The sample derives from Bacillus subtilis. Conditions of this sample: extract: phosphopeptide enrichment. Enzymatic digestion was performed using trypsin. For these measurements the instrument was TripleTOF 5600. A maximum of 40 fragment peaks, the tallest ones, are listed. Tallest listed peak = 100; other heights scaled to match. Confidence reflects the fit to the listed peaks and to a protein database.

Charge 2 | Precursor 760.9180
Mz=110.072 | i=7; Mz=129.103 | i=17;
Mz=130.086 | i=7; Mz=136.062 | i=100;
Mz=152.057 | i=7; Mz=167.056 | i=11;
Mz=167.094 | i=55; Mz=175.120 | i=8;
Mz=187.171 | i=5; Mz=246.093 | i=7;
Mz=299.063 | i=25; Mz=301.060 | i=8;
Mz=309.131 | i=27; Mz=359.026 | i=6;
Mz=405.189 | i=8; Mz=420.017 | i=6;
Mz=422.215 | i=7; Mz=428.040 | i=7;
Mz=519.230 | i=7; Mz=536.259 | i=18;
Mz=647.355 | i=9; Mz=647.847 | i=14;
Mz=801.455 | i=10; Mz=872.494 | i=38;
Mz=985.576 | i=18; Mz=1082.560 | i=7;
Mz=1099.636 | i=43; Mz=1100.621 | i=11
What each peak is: 175.12 = y1 +R | 801.46 = y7 | 872.49 = y8 +A | 985.58 = y9 +I | 1099.64 = y10 +N | 647.36 = y11++ +H[+57.0215] | 422.22 = b3 +INH[+57.0215] | 536.26 = b4 +N | 405.19 = b3-NH3 | 519.23 = b4-NH3 | 110.07 = H immonium
Ranking:
1. INH[+57.0215]NIAALNTLNR: 90%
Elemental formula: C64H109N23O20 | Calculated monoisotopic mass: 1519.8219 Da | Error: -0.3 ppm | Explained intensity: 35% | Protein match: Flagellin (hag, P02968) | Position in protein: 3-15 | Taxon: Bacillus subtilis